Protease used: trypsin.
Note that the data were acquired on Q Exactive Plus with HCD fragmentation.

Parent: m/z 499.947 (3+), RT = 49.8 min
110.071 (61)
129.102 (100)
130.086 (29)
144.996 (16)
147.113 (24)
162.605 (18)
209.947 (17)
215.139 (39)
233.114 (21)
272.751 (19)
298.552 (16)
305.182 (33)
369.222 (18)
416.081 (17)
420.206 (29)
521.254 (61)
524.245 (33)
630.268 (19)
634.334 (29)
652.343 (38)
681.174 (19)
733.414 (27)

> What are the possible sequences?
KLSADHLVITN(+0.98)GTK (prob. 98%)

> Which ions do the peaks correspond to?
147.113 = y1 +K, 305.182 = y3 +GT, 420.206 = y4 +N(+0.98), 521.254 = y5 +T, 634.334 = y6 +I, 733.414 = y7 +V, 652.343 = b6, 129.102 = y1-18, 130.086 = y1-17, 215.139 = int IT, 110.071 = Imm-H

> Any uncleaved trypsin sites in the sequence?
The number of missed sites is 1: after K1.